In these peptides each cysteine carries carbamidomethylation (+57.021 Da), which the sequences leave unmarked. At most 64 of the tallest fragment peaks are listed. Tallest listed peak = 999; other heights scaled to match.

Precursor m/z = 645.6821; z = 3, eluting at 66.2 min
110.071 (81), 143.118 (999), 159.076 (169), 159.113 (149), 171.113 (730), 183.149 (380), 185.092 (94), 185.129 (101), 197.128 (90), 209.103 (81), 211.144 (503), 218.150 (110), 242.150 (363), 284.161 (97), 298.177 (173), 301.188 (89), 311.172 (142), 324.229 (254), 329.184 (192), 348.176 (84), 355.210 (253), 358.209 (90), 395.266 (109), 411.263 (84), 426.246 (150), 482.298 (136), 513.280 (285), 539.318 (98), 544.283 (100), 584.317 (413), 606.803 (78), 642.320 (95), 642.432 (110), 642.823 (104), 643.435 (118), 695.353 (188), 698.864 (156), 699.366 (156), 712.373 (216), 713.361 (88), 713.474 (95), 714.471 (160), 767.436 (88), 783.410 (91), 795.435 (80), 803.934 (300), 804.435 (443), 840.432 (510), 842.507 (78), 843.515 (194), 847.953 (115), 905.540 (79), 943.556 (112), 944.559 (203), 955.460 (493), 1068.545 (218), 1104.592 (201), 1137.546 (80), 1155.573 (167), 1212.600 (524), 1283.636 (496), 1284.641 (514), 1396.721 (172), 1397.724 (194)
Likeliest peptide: GLASPLLAGSLDGAQASAHAK
Est. probability: 99%
Other possibilities: none
Mods: none | Calculated monoisotopic mass: 1934.0221 Da | Error: +1.2 ppm | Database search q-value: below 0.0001 | Protein: RNA recognition motif-containing protein (TGME49_268200, A0A125YJ75) | Organism: Toxoplasma gondii | Observed mass: 1934.024 Da | Residues whose order the peaks leave open: G1-L2, P5-L6, A20-K21
Labelled peaks: 110.071 = Imm-H, 143.118 = a2, 159.076 = int(AS), 171.113 = b2, 183.149 = int(PL-CO), 185.092 = int(SP), 185.129 = int(LA), 209.103 = int(AH), 211.144 = int(PL), 218.150 = y2, 242.150 = b3, 298.177 = int(SPL), 301.188 = a4, 311.172 = b4-H2O, 324.229 = int(PLL), 329.184 = b4, 348.176 = y7-NH3++, 355.210 = y3, 395.266 = int(PLLA), 411.263 = int(SPLL), 426.246 = y4, 513.280 = y5, 539.318 = b6, 584.317 = y6, 606.803 = y13++, 642.320 = y14++, 642.823 = y14++ isotope, 695.353 = y7-NH3, 698.864 = y15++, 699.366 = y15++ isotope, 712.373 = y7, 783.410 = y8, 803.934 = y17++, 804.435 = y17++ isotope, 840.432 = y9, 955.460 = y10, 1068.545 = y11, 1155.573 = y12, 1212.600 = y13, 1283.636 = y14, 1284.641 = y14 isotope, 1396.721 = y15, 1397.724 = y15 isotope
Further peaks fit a co-eluting peptide: SVCTEAGILAIR (2+), giving 642.432 = y6, 713.474 = y7, 842.507 = y8, 943.556 = y9

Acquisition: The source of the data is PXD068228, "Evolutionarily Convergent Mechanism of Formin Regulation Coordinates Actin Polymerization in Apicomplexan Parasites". Species sampled: Toxoplasma gondii ME49. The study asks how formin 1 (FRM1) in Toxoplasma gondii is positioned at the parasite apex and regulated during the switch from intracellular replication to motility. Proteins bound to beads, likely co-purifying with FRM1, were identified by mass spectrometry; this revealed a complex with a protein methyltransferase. Proteolytic enzyme: trypsin. Instrument of acquisition: Orbitrap Eclipse.